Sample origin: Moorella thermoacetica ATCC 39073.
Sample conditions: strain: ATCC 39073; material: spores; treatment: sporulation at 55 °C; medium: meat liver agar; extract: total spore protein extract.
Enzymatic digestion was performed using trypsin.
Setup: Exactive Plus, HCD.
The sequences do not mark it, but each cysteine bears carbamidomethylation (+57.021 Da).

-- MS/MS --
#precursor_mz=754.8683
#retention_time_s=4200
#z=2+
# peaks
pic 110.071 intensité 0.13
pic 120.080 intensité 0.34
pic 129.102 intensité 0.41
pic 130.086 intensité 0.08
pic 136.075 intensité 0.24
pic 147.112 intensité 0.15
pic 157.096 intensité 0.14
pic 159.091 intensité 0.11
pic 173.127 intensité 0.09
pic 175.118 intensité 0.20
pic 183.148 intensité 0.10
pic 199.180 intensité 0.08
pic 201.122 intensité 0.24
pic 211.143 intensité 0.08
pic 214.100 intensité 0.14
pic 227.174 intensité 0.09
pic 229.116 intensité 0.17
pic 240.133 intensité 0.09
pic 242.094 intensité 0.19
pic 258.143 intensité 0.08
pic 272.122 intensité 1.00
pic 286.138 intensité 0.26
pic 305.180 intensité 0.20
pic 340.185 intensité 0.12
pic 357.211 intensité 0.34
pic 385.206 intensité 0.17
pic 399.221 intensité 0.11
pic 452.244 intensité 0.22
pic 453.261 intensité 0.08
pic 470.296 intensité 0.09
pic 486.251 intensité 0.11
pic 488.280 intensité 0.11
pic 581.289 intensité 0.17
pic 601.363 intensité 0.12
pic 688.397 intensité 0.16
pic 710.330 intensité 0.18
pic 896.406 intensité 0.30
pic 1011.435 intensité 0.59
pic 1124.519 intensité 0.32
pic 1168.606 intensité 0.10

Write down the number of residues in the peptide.
Residues: 13.

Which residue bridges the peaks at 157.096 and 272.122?
The spacing of 115.026 matches aspartate (D), whose residue mass is 115.027.

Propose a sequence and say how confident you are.
VGDLLDWEEFSAK
Estimated probability: 99%

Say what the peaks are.
imm(F) = 120.080; a2 = 129.102; y1-NH3 = 130.086; y1 = 147.112; b2 = 157.096; imm(W) = 159.091; internal LL-CO = 199.180; y2-NH3 = 201.122; internal LL = 227.174; internal DL = 229.116; b3 = 272.122; internal GDL = 286.138; y3 = 305.180; a4 = 357.211; b4 = 385.206; internal GDLL = 399.221; y4 = 452.244; y5 = 581.289; y6 = 710.330; y7 = 896.406; y8 = 1011.435; y9 = 1124.519

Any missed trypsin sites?
None present.

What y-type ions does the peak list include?
y1, y3, y4, y5, y6, y7, y8 and y9.

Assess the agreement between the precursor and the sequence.
The computed m/z is 754.8670; the error is therefore +1.7 ppm.

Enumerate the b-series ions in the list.
b2, b3 and b4.